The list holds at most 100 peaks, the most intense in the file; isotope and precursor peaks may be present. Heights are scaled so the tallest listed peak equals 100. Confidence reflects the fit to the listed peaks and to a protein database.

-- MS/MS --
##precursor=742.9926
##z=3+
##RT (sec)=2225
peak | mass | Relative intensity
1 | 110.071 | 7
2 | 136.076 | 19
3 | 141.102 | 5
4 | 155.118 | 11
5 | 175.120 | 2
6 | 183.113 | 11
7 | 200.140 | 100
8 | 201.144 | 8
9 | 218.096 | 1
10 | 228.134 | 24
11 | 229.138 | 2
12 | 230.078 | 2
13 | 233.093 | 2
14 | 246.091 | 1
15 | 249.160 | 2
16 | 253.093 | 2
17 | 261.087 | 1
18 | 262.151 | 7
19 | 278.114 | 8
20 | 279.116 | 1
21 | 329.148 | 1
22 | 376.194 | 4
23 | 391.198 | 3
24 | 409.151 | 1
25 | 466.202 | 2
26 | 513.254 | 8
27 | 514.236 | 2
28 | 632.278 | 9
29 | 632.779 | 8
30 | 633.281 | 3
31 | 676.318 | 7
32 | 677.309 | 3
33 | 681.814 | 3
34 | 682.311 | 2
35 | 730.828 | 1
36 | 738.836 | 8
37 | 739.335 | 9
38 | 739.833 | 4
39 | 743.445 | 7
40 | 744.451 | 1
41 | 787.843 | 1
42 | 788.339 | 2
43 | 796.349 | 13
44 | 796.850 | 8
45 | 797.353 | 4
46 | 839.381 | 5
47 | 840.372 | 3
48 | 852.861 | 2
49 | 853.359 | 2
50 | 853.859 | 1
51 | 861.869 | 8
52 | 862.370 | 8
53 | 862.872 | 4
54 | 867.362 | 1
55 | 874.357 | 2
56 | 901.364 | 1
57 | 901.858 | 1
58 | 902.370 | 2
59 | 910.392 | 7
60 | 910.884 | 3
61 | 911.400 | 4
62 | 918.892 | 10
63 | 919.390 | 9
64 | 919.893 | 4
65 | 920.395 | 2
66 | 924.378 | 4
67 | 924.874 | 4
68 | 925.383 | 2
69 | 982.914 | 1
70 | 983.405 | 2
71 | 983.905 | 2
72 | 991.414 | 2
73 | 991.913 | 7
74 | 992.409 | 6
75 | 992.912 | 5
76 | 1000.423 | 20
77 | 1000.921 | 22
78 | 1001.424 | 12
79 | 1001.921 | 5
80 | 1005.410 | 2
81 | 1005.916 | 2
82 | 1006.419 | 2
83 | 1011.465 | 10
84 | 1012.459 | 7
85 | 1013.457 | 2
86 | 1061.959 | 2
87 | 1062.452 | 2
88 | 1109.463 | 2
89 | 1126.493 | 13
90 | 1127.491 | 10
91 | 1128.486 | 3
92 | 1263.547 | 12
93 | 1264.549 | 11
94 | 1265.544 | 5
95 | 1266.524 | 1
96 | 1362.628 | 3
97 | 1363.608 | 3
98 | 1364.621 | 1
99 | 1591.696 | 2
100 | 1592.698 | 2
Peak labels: y1 (175.120); y2 (262.151); y3 (376.194); y4 (513.254); y5 (676.318); y6 (839.381); y8 (1011.465); y9 (1126.493); y10 (1263.547); y10++ (632.278); y11 (1362.628); y11++ (681.814); y12++ (738.836); y13 (1591.696); y13++ (796.349); y14++ (861.869); y15++ (918.892); y16++ (1000.423); b2 (228.134); b3 (391.198); y9-NH3 (1109.463); y13-NH3++ (787.843); y14-H2O++ (852.861); y14-NH3++ (853.359); y16-H2O++ (991.414); y16-NH3++ (991.913); a2 (200.140); internal NM-CO (218.096); internal N(deam)N (230.078); internal NM (246.091); internal HD (253.093); internal YN (278.114); internal N(deam)NV (329.148); internal N(deam)NVH (466.202); H immonium (110.071); Y immonium (136.076); a2 isotope (201.144); b2 isotope (229.138); internal YN isotope (279.116); y10++ isotope (632.779); y10++ 2nd isotope (633.281); y11++ isotope (682.311); y12++ isotope (739.335); y12++ 2nd isotope (739.833); y13-NH3++ isotope (788.339); y13++ isotope (796.850); y13++ 2nd isotope (797.353); y14-NH3++ isotope (853.859); y14++ isotope (862.370); y14++ 2nd isotope (862.872); y15++ isotope (919.390); y15++ 2nd isotope (919.893); y15++ 3rd isotope (920.395); y16-NH3++ isotope (992.409); y16-NH3++ 2nd isotope (992.912); y16++ isotope (1000.921); y16++ 2nd isotope (1001.424); y16++ 3rd isotope (1001.921); y8 isotope (1012.459); y8 2nd isotope (1013.457); y9 isotope (1127.491); y9 2nd isotope (1128.486); y10 isotope (1264.549); y10 2nd isotope (1265.544); y13 isotope (1592.698)
Call: NIYNMN(deam)NVHDTAYYHNSR - good, 95% / NIYNMNN(deam)VHDTAYYHNSR - speculative, 5%
Same sequence; the site is what is uncertain.
PTMs: deamidation on N6; Elemental formula: C95H135N29O32S; Monoisotopic mass: 2225.9549 Da; Precursor error: +0.5 ppm; Backbone bonds with an ion: 15 of 17; Species: Plasmodium falciparum

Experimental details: The sample is from Plasmodium falciparum 3D7. The study examines how the malaria parasite egress protease SERA6 is activated at egress. Internally HA-tagged SERA6 (SERA6-mTAP) was immunoprecipitated from schizonts sampled over the course of egress. Coomassie-stained gel bands were analysed by peptide mapping to define the processed SERA6 species and co-purifying proteins. Sample details: material: schizonts (in human erythrocytes); extract: anti-HA immunoprecipitate, SDS-PAGE gel band; fraction: gel band J. Proteolysis: trypsin. Peptides were fragmented with HCD and the spectra were recorded on Orbitrap Fusion Lumos.